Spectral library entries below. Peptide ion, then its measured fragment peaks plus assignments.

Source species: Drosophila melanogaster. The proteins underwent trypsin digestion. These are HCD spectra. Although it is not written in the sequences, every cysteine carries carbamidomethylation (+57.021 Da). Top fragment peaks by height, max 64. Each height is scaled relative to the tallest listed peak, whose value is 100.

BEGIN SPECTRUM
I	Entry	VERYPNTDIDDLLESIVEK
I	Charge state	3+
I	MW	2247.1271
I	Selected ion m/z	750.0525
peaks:
[303.402, 100.0]
[975.457, 72.0] "b8"
[817.469, 55.7] "y7"
[120.082, 55.1]
[704.384, 49.0] "y6"
[136.076, 39.7] "imm(Y)"
[1160.614, 34.7] "y10"
[201.125, 34.3] "a2"
[575.343, 29.0] "y5"
[1318.595, 28.4] "b11"
[229.120, 26.7] "b2"
[375.225, 26.6] "y3"
[244.130, 25.5]
[791.448, 25.3]
[129.103, 22.8] "y1-H2O"
[147.113, 21.3] "y1"
[284.198, 20.4]
[1045.579, 17.7] "y9"
[674.516, 17.7]
[790.448, 17.0]
[757.462, 16.5]
[171.113, 16.4]
[243.135, 15.5] "int. LE"
[759.383, 15.5] "b6"
[988.499, 15.1]
[548.284, 14.4] "b4"
[101.072, 14.3]
[258.146, 14.2] "y2-H2O"
[143.119, 13.5]
[215.140, 12.3] "int. LE-CO"
[674.447, 12.0]
[228.136, 11.6]
[930.547, 11.3] "y8"
[860.432, 11.2] "b7"
[330.167, 10.8] "int. TDI"
[227.176, 10.8] "int. LL"
[276.156, 10.6] "y2"
[682.391, 10.5]
[999.583, 10.0]
[1000.504, 9.8]
[488.310, 9.4] "y4"
[344.147, 8.6] "int. DID"
[199.181, 8.5] "int. LL-CO"
[385.219, 8.2] "b3"
[325.187, 8.2]
[1088.540, 8.2] "b9"
[183.150, 7.9]
[312.157, 7.9] "int. TDI-H2O"
[104.054, 7.9]
[133.062, 7.7]
[203.122, 7.7]
[212.104, 7.5] "int. PN"
[777.409, 7.4]
[175.834, 7.4]
[359.174, 7.3]
[310.215, 7.2]
[129.317, 7.1]
[471.249, 7.1] "int. DLLE"
[110.072, 7.1]
[166.087, 7.0]
[130.087, 6.9] "y1-NH3"
[358.215, 6.9]
[645.259, 6.9]
[175.120, 6.8]
END SPECTRUM
ID confidence: 0.99

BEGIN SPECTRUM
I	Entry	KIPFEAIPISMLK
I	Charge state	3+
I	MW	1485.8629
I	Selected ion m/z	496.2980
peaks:
[688.409, 100.0] "y6"
[445.210, 72.6] "int. PFEA"
[210.046, 48.4]
[686.389, 46.9] "b6"
[120.081, 38.4] "imm(F)"
[183.150, 35.8]
[188.071, 32.6]
[478.272, 32.3] "y4"
[374.173, 30.6] "int. PFE"
[658.397, 28.5] "a6"
[298.177, 24.7] "int. PIS"
[210.033, 23.1]
[166.087, 22.7]
[129.103, 22.4] "y1-H2O"
[211.145, 21.3]
[205.098, 20.6]
[429.218, 19.7] "int. PISM"
[292.130, 19.4]
[303.405, 17.7]
[260.198, 17.2] "y2"
[615.351, 16.2] "b5"
[130.066, 15.9]
[245.129, 15.7]
[374.208, 15.2] "y3-NH3"
[147.113, 15.1] "y1"
[159.092, 12.9]
[411.208, 12.6]
[558.295, 11.7] "int. PFEAI"
[591.355, 11.4] "y5"
[542.301, 10.7] "int. PISML"
[344.707, 10.1] "y6(2+)"
[217.134, 10.1]
[216.099, 9.6]
[391.238, 9.6] "y3"
[669.363, 9.1] "b6-NH3"
[201.124, 9.0]
[171.077, 7.9]
[188.104, 7.7]
[130.087, 7.6] "y1-NH3"
[155.082, 7.2]
[771.479, 7.0]
[514.308, 7.0]
[104.054, 6.9] "imm(M)"
[302.155, 6.9]
[280.167, 6.8] "int. PIS-H2O"
[315.167, 6.7]
[571.291, 6.6]
[684.376, 6.4]
[219.081, 6.4]
[598.327, 6.3] "b5-NH3"
[530.298, 6.3]
[348.156, 6.1] "int. FEA"
[189.070, 5.7]
[102.056, 5.7] "imm(E)"
[303.384, 5.4]
[268.167, 5.2]
[143.082, 5.2]
[486.310, 5.1] "b4"
[457.245, 5.0]
[401.224, 4.7]
[568.274, 4.6]
[249.161, 4.3]
[369.178, 4.2]
[274.123, 4.1]
END SPECTRUM
ID confidence: 0.99